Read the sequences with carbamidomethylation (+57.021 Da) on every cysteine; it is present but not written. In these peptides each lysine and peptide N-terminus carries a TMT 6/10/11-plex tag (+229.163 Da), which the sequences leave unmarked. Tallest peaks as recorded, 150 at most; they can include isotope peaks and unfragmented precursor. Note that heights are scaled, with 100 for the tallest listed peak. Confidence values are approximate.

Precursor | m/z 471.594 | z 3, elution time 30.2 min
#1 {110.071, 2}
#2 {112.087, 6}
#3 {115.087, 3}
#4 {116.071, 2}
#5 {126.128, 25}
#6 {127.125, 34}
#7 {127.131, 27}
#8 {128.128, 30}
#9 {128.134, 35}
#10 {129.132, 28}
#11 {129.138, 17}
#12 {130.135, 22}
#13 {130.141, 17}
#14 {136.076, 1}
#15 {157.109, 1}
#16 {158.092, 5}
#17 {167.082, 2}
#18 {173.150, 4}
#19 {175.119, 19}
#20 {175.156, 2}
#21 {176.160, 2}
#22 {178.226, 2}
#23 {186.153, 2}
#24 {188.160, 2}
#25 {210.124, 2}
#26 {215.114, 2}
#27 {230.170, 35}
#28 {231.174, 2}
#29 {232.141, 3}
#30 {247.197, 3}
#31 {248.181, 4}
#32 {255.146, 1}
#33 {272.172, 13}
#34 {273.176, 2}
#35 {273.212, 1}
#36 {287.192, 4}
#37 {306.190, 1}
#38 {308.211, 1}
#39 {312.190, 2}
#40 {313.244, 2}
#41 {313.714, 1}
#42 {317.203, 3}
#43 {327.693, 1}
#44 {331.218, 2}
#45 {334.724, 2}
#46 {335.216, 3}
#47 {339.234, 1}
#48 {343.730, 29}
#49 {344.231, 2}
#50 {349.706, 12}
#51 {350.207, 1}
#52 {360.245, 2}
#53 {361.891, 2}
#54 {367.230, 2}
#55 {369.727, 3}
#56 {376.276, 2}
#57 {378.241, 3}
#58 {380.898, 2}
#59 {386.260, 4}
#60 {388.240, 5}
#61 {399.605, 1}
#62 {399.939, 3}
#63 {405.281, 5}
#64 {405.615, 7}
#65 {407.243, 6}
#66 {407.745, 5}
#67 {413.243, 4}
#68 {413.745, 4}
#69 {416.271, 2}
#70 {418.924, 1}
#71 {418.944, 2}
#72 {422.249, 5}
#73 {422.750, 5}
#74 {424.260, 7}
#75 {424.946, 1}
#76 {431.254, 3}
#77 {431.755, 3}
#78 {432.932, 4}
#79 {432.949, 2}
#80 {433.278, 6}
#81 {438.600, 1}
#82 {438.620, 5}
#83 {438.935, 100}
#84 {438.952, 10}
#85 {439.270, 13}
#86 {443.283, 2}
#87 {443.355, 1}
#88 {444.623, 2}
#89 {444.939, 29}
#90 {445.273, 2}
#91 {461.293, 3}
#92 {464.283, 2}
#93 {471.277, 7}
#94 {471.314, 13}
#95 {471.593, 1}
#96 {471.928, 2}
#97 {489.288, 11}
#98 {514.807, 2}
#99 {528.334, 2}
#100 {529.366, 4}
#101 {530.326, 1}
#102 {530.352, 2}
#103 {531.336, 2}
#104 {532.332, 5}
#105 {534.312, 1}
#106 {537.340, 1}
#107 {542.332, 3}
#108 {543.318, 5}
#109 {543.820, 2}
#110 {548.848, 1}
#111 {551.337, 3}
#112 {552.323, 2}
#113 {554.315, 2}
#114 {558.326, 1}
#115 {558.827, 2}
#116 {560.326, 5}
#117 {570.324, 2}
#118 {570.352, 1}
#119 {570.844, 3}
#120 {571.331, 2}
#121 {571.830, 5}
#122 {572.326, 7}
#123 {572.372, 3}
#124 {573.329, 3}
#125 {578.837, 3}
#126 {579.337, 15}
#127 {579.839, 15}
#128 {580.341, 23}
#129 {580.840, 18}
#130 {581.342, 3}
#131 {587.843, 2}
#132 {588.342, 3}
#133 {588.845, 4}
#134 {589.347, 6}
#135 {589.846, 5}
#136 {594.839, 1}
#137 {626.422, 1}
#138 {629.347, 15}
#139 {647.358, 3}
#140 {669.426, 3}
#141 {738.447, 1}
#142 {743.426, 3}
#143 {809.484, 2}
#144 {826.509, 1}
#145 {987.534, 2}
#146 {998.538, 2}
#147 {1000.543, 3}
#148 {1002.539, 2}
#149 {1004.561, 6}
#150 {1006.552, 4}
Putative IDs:
  GTTAS[Phospho]PKGR (prob. 99%)
Chemical formula: C51[13C]8H104N15[15N]2O20P | Explained intensity: 56% | Protein: MAP7 domain-containing protein 1 (Map7d1, A2AJI0) | Neutral mass: 1411.760 Da | Order taken from the database: P6-K7
Assigned peaks:
m/z 112.087: imm. R-NH3
m/z 126.128: reporter ion
m/z 127.125: reporter ion
m/z 127.131: reporter ion
m/z 128.128: reporter ion
m/z 128.134: reporter ion
m/z 129.132: reporter ion
m/z 129.138: reporter ion
m/z 130.135: reporter ion
m/z 130.141: reporter ion
m/z 157.109: y1-H2O
m/z 158.092: y1-NH3
m/z 175.119: y1
m/z 215.114: y2-NH3
m/z 230.170: intact tag
m/z 231.174: intact tag iso1
m/z 232.141: y2
m/z 287.192: b1
m/z 335.216: y4-NH3++
m/z 343.730: y4++
m/z 344.231: y4++ iso1
m/z 360.245: a2
m/z 378.241: y5-H3PO4++
m/z 388.240: b2
m/z 438.935: precursor-H3PO4+++
m/z 439.270: precursor-H3PO4+++ iso1
m/z 461.293: a3
m/z 464.283: y7-H3PO4++
m/z 471.593: precursor+++
m/z 471.928: precursor+++ iso1
m/z 489.288: b3
m/z 514.807: y8-H3PO4++
m/z 532.332: a4
m/z 542.332: b7-H3PO4++
m/z 560.326: b4
m/z 570.844: b8-H3PO4++
m/z 572.372: y3-NH3
m/z 629.347: b5-H3PO4
m/z 669.426: y4-NH3
m/z 826.509: y6-H3PO4

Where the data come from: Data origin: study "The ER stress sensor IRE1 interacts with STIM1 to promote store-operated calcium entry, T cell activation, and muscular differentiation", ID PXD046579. Source species: Mus musculus. The sample: strain: mouse embryonic fibroblasts; material: cells; medium: 25 mM glucose medium; extract: Fe-NTA phosphopeptide enrichment; mixed genotypes: IRE1 knockout and IRE1 knockout with IRE1-HA re-expression. Digestion protease: trypsin. Precursors were fragmented using HCD; instrument: Orbitrap Fusion Lumos.